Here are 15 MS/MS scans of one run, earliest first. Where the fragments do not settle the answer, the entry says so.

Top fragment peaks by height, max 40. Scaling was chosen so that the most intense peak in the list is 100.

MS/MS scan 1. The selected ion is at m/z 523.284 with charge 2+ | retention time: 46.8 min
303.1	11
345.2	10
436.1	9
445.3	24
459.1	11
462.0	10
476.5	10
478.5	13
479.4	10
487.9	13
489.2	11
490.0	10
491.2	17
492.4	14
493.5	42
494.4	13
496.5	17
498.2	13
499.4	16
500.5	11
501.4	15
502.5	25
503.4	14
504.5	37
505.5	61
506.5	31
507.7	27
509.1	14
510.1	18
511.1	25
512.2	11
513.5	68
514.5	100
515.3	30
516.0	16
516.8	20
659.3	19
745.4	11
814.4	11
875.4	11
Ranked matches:
#1 (tmt)-DRPSEGR, probability 90%
Modified residues: a TMT 6/10/11-plex tag on the N-terminus | Matched intensity: 20%
Peak labels:
345.2 b1
501.4 b2
514.5 precursor-H2O^2
515.3 precursor-NH3^2
814.4 b5

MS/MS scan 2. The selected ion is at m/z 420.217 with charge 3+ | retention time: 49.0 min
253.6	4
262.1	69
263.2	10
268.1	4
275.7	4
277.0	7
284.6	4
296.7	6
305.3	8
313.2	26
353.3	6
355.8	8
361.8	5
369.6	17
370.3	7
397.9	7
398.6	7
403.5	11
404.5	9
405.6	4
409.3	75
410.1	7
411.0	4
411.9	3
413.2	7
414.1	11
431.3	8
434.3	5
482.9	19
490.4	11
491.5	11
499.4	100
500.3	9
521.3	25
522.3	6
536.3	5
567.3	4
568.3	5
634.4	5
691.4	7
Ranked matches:
#1 (ac)-M(ox)AFIANHLQR, probability 75%
Peak labels:
296.7 b5^2
369.6 y6^2
499.4 y8^2
521.3 b4
522.3 b4 iso1
536.3 y4-NH3

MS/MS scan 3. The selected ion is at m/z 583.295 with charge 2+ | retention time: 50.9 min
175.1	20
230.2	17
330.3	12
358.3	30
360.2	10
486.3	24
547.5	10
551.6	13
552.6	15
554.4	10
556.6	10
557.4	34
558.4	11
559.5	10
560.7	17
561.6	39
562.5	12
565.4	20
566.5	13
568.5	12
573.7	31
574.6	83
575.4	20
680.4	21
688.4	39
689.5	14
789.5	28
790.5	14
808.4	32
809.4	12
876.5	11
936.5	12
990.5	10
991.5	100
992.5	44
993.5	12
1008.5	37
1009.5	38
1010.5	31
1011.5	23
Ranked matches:
#1 (tmt)-QQAMTSDR, probability 99%
Modified residues: a TMT 6/10/11-plex tag on the N-terminus | Matched intensity: 56% | Taxon: Synechococcus elongatus
Peak labels:
175.1 y1
330.3 a1
358.3 b1
360.2 y3-NH3
486.3 b2
557.4 b3
558.4 b3 iso1
574.6 precursor-H2O^2
680.4 y6
688.4 b4
689.5 b4 iso1
789.5 b5
790.5 b5 iso1
808.4 y7
809.4 y7 iso1
876.5 b6
991.5 b7
992.5 b7 iso1

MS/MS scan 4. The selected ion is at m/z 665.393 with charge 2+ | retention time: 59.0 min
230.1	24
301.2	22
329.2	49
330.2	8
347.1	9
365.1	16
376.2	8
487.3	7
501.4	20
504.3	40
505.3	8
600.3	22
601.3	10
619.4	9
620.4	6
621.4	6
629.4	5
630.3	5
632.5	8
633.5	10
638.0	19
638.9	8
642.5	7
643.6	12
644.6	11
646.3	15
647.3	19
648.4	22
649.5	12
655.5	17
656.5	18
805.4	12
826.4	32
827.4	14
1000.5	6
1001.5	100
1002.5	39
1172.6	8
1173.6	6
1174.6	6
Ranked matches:
#1 (tmt)-VPVGEDQK(tmt), probability 99%
Modified residues: a TMT 6/10/11-plex tag on the N-terminus and a TMT 6/10/11-plex tag on K8 | Matched intensity: 56%
Peak labels:
301.2 a1
329.2 b1
376.2 y1
487.3 y2-NH3
501.4 y7^2
504.3 y2
505.3 y2 iso1
619.4 y3
656.5 precursor-H2O^2
805.4 y5
826.4 b6
827.4 b6 iso1
1001.5 y7
1002.5 y7 iso1

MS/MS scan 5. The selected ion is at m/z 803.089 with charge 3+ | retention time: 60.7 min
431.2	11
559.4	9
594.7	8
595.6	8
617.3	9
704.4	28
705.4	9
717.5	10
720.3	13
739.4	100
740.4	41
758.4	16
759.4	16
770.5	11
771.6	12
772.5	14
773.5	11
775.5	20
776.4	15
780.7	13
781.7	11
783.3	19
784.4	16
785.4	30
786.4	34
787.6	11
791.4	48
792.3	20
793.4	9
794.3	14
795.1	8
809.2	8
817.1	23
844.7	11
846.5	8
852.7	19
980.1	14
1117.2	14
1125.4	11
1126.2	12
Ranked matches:
#1 (tmt)-WNSGREEEGGNLGYK(tmt)PR, probability 90%
Modified residues: a TMT 6/10/11-plex tag on the N-terminus and a TMT 6/10/11-plex tag on K15 | Matched intensity: 6%
Peak labels:
617.3 b3
775.5 y4-NH3
1117.2 b16^2

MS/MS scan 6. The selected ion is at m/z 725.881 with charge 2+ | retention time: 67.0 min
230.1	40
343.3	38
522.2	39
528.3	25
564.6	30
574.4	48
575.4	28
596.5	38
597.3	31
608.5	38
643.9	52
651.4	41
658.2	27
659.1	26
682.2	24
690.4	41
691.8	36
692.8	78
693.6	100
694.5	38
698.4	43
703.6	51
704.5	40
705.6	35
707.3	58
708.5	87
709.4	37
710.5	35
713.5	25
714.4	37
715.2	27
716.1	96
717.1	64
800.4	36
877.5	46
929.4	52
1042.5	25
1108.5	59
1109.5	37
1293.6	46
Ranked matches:
#1 (tmt)-IAC(cam)PEEIAYR, probability 99%
Modified residues: a TMT 6/10/11-plex tag on the N-terminus and carbamidomethylation on C3 | Matched intensity: 24% | Taxon: Synechococcus elongatus
Peak labels:
343.3 b1
522.2 y4
574.4 b3
651.4 y5
800.4 b5
877.5 y7
929.4 b6
1042.5 b7
1108.5 y9
1109.5 y9 iso1

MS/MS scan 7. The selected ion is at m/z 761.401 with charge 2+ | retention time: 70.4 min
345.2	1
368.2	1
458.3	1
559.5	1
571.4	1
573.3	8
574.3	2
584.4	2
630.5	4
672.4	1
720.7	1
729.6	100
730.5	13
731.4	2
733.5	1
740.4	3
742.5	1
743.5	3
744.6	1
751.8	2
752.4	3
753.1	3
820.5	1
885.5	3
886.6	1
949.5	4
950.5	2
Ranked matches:
#1 (tmt)-DLDAM(ox)FPAAVAR, probability 90%
Modified residues: a TMT 6/10/11-plex tag on the N-terminus and oxidation on M5 | Matched intensity: 12% | Taxon: Synechococcus elongatus
Peak labels:
573.3 b3
574.3 b3 iso1
752.4 precursor-H2O^2
949.5 y9
950.5 y9 iso1

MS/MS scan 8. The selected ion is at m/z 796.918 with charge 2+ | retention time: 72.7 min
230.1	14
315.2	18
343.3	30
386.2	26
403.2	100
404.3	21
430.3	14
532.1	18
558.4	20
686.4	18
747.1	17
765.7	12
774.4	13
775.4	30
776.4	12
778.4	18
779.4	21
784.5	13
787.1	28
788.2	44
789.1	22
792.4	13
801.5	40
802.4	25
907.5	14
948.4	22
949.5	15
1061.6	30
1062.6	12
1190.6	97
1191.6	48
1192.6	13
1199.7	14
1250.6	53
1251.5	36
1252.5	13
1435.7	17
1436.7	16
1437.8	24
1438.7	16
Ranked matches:
#1 (tmt)-ISQQDFIEPMR, probability 99%
Modified residues: a TMT 6/10/11-plex tag on the N-terminus | Matched intensity: 75%
Peak labels:
315.2 a1
343.3 b1
386.2 y3-NH3
403.2 y3
404.3 y3 iso1
430.3 b2
532.1 y4
558.4 b3
686.4 b4
774.4 y6-H2O
775.4 y6-NH3
776.4 y6-NH3 iso1
788.2 precursor-H2O^2
792.4 y6
801.5 b5
802.4 b5 iso1
907.5 y7
948.4 b6
949.5 b6 iso1
1061.6 b7
1062.6 b7 iso1
1190.6 b8
1191.6 b8 iso1
1250.6 y10
1251.5 y10 iso1

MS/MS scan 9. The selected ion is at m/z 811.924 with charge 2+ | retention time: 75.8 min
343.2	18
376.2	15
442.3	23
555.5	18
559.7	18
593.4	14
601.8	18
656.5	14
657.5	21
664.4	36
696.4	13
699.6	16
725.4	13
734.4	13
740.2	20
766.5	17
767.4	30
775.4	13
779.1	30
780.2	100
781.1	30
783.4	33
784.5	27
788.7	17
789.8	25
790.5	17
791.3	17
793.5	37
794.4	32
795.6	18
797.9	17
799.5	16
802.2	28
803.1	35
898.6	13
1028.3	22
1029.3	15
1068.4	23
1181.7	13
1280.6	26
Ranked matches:
#1 (tmt)-IVITLEC(cam)TEC(cam)R, probability 99%
Modified residues: a TMT 6/10/11-plex tag on the N-terminus, carbamidomethylation on C7 and carbamidomethylation on C10 | Matched intensity: 20% | Taxon: Synechococcus elongatus
Peak labels:
343.2 b1
442.3 b2
555.5 b3
656.5 b4
803.1 precursor-H2O^2
898.6 b6
1068.4 y8
1181.7 y9
1280.6 y10

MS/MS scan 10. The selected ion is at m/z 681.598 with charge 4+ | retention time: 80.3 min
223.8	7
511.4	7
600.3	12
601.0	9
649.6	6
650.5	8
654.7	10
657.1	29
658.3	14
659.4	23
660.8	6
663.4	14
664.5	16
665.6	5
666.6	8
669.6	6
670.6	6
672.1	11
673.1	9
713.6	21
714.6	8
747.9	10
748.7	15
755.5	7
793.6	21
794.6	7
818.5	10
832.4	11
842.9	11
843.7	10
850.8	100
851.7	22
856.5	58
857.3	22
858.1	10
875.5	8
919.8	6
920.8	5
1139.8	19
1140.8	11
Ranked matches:
#1 (tmt)-AARPFIQGELIC(cam)VFGC(cam)GGDRDR, probability 90%
Modified residues: a TMT 6/10/11-plex tag on the N-terminus, carbamidomethylation on C12 and carbamidomethylation on C16 | Matched intensity: 44%
Peak labels:
223.8 y3^2
511.4 b3-NH3
600.3 y5-H2O or b9^2
649.6 y11^2
657.1 b10^2
713.6 b11^2
755.5 b5-NH3
793.6 b12^2
818.5 y14-H2O^2 or y7-NH3
842.9 b13^2
850.8 b21^3
875.5 y8-NH3
919.8 y16^2
1139.8 b19^2

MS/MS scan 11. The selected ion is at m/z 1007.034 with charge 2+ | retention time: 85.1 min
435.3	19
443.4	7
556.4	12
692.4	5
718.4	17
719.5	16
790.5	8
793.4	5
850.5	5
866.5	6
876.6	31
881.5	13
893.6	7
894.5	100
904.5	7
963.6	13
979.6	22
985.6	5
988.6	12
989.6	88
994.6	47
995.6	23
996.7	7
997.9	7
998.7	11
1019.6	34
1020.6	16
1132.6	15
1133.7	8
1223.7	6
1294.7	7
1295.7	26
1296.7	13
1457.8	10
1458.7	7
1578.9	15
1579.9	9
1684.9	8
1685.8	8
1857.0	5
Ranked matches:
#1 (tmt)-VGGIYANDIYPADFIR, probability 99%
Modified residues: a TMT 6/10/11-plex tag on the N-terminus | Matched intensity: 57% | Taxon: Synechococcus elongatus
Peak labels:
435.3 y3
443.4 b3
556.4 b4
718.4 y6
719.5 b5
790.5 b6
876.6 a7
881.5 y7
904.5 b7
994.6 y8
995.6 y8 iso1
997.9 precursor-H2O^2
1019.6 b8
1020.6 b8 iso1
1132.6 b9
1133.7 b9 iso1
1223.7 y10
1294.7 y11
1295.7 b10
1296.7 b10 iso1
1457.8 y12
1458.7 y12 iso1
1578.9 b13
1579.9 b13 iso1
1684.9 y15
1685.8 y15 iso1

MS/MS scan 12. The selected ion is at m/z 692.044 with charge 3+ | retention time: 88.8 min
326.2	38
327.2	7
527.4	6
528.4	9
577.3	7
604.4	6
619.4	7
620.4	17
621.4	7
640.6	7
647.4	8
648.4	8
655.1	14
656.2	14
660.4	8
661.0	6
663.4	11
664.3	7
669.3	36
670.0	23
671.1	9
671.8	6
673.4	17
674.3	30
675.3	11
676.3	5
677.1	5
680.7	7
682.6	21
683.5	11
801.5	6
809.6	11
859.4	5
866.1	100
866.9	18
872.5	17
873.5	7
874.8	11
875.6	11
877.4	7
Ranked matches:
#1 (tmt)-DQVTQAPGPWGPATLPPL, probability 60%
Peak labels:
326.2 y3
673.4 b4
801.5 b5
809.6 b14-H2O^2
866.1 b15-H2O^2
872.5 b6
873.5 b6 iso1
874.8 b15^2

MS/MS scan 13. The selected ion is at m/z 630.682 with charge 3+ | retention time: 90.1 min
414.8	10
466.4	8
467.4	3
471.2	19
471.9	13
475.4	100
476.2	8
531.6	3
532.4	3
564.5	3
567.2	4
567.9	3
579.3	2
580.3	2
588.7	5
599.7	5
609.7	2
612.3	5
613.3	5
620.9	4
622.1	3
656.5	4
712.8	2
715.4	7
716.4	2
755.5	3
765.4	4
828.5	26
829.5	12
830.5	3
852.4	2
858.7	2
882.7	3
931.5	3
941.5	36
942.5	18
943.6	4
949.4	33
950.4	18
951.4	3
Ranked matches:
#1 (tmt)-LAWDLLPSGEYQLR, probability 90%
Modified residues: a TMT 6/10/11-plex tag on the N-terminus | Matched intensity: 74%
Peak labels:
414.8 b5^2
471.2 b6^2
475.4 y8^2
579.3 y4
656.5 b10^2
715.4 b4
716.4 b4 iso1
828.5 b5
829.5 b5 iso1
852.4 y7
931.5 y8-H2O
941.5 b6
942.5 b6 iso1
949.4 y8
950.4 y8 iso1

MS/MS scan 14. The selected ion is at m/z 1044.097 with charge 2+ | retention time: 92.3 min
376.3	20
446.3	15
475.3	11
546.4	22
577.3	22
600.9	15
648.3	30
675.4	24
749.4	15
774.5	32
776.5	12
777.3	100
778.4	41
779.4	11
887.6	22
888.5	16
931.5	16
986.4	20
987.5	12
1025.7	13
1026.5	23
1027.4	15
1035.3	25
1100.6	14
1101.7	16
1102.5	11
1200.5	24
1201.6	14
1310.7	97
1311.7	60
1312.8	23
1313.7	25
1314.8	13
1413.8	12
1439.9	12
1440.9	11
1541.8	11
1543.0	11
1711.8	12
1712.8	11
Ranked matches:
#1 (tmt)-ESMAEPLNVIVEAVK(tmt), probability 99%
Modified residues: a TMT 6/10/11-plex tag on the N-terminus and a TMT 6/10/11-plex tag on K15 | Matched intensity: 79% | Taxon: Synechococcus elongatus
Peak labels:
376.3 y1
446.3 b2
475.3 y2
546.4 y3
577.3 b3
648.3 b4
675.4 y4
749.4 a5
774.5 y5
777.3 b5
778.4 b5 iso1
887.6 y6
888.5 y6 iso1
1035.3 precursor-H2O^2
1100.6 y8
1101.7 b8
1102.5 b8 iso1
1200.5 b9
1201.6 b9 iso1
1310.7 y10
1311.7 y10 iso1
1313.7 b10
1314.8 b10 iso1
1439.9 y11
1440.9 y11 iso1
1541.8 b12
1543.0 b12 iso1

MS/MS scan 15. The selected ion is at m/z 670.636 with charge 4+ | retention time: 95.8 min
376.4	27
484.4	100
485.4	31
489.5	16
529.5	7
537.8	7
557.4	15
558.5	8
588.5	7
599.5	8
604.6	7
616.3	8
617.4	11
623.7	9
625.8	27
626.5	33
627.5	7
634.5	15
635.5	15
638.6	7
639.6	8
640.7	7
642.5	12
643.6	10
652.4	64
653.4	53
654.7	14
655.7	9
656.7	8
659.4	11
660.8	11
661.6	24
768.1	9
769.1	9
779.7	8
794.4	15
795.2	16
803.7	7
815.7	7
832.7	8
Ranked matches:
#1 (tmt)-LLAETEGIFTETAGGTTVAVLK(tmt), probability 90%
Modified residues: a TMT 6/10/11-plex tag on the N-terminus and a TMT 6/10/11-plex tag on K22 | Matched intensity: 13% | Taxon: Synechococcus elongatus
Peak labels:
376.4 y1
489.5 y2
588.5 y3
638.6 b4-H2O
642.5 y4-NH3
659.4 y4
768.1 b12^2

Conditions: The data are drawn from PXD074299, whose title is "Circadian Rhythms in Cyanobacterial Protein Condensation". Organism: Synechococcus elongatus PCC 7942 = FACHB-805. The study asks how the circadian clock controls glycogen metabolism in the cyanobacterium Synechococcus elongatus PCC 7942, focusing on rhythmic condensation of glycogen synthase GlgA. Cells collected at dawn and dusk were separated into insoluble pellet and soluble supernatant fractions, and their proteomes were compared by TMT-labelled quantitative proteomics. Sample details: strain: PCC 7942; time: dawn; extract: soluble supernatant fraction. Digested with trypsin. Measured on Orbitrap Fusion Lumos (CID). Low-resolution MS/MS; allow 0.5 m/z on fragment masses.